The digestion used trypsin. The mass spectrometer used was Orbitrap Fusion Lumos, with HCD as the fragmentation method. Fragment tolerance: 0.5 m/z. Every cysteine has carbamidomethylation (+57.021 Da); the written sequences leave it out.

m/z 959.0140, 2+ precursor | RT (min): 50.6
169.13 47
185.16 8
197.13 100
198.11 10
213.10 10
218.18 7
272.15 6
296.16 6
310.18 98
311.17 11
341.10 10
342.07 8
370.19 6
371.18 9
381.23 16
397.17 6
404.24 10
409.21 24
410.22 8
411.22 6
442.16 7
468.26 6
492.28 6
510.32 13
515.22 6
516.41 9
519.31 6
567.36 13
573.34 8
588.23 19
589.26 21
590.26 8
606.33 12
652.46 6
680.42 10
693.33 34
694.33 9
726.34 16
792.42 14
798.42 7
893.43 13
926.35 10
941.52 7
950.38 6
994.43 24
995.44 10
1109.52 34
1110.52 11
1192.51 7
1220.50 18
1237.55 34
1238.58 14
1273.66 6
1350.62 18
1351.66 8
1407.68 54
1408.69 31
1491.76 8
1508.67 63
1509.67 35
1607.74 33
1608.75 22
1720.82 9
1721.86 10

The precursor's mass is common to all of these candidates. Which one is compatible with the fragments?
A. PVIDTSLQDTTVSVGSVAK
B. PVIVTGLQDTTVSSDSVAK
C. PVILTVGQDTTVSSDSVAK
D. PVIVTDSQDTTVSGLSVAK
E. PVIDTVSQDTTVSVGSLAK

B, that is, PVIVTGLQDTTVSSDSVAK.

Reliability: very strong, 99%
Peak assignments:
* 218.18 = y(2)
* 404.24 = y(4)
* 519.31 = y(5)
* 606.33 = y(6)
* 693.33 = y(7)
* 792.42 = y(8)
* 893.43 = y(9)
* 994.43 = y(10)
* 1109.52 = y(11)
* 1237.55 = y(12)
* 1350.62 = y(13)
* 1407.68 = y(14)
* 1508.67 = y(15)
* 1607.74 = y(16)
* 1720.82 = y(17)
* 197.13 = b(2)
* 310.18 = b(3)
* 409.21 = b(4)
* 510.32 = b(5)
* 567.36 = b(6)
* 680.42 = b(7)
* 588.23 = y(6)-H2O
* 589.26 = y(6)-NH3
* 1220.50 = y(12)-NH3
* 1491.76 = y(15)-NH3
* 492.28 = b(5)-H2O
* 169.13 = a(2)
* 381.23 = a(4)
* 652.46 = a(7)
* 410.22 = b(4)+i
* 590.26 = y(6)-NH3+i
* 694.33 = y(7)+i
* 995.44 = y(10)+i
* 1110.52 = y(11)+i
* 1238.58 = y(12)+i
* 1351.66 = y(13)+i
* 1408.69 = y(14)+i
* 1509.67 = y(15)+i
* 1608.75 = y(16)+i
* 1721.86 = y(17)+i